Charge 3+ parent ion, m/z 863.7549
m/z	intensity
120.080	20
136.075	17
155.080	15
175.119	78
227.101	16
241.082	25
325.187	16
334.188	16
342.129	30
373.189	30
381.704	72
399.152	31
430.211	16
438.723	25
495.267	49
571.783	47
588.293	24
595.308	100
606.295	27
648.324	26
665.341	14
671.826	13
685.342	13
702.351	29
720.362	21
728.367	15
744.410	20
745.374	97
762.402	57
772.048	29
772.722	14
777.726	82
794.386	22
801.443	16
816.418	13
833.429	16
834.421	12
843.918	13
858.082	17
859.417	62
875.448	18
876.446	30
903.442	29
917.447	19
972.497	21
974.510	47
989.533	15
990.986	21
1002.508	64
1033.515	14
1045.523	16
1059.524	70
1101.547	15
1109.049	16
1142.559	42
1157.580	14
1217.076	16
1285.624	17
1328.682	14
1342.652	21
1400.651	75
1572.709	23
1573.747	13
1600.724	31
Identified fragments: y1 +R at 175.119 | y5 at 665.341 | y6 +P at 762.402 | y6++ at 381.704 | y7 +N at 876.446 | y7++ at 438.723 | y8 +I at 989.533 | y8++ at 495.267 | y10++ +AE at 595.308 | y14++ at 794.386 | y15++ +V at 843.918 | y16++ +F at 917.447 | y17++ +F at 990.986 | y20+++ +PPR at 777.726 | b7 at 903.442 | b8 +V at 1002.508 | b9 +G at 1059.524 | b11 +PE at 1285.624 | b12 +D at 1400.651 | b14 +AE at 1600.724 | y5-NH3 at 648.324 | y6-NH3 at 745.374 | y6-NH3++ at 373.189 | y7-NH3 at 859.417 | y7-NH3++ at 430.211 | y8-NH3 at 972.497 | y9-NH3 at 1101.547 | y19-NH3++ at 1109.049 | y20-NH3++ at 1157.580 | b2-H2O at 241.082 | a7 at 875.448 | a8 at 974.510 | p-NH3+++ at 858.082 | internal-GP at 155.080 | internal-EP at 227.101 | internal-INP at 325.187 | internal-PED at 342.129 | internal-GPED at 399.152 | internal-PGNYR at 588.293 | Imm-F at 120.080 | Imm-Y at 136.075
Best candidate: (ac)-SEPPRFFVGPEDAEINPGNYRR [99%]
PTMs: acetylation on the N-terminus | Molecular formula: C115H169N33O36 | Cleavages seen: 13 of 21 | Protein: Inositol hexakisphosphate and diphosphoinositol-pentakisphosphate kinase 2 (Ppip5k2, Q6ZQB6) | Protein's organism: Mus musculus | Order taken from the database: S1-E2, P3-R5, P10-E11, A13-E14, G18-R21

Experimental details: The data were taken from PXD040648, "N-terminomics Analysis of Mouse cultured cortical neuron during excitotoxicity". The biological source of the sample is Mus musculus. Experimental condition: strain: C57BL/6; material: primary cortical neurons (embryonic, 7 days in vitro); medium: neurobasal medium with B27; extract: N-terminal peptide enrichment (TAILS); fraction: fraction 2. Enzyme: trypsin. MS instrument: LTQ Orbitrap | fragmentation: HCD.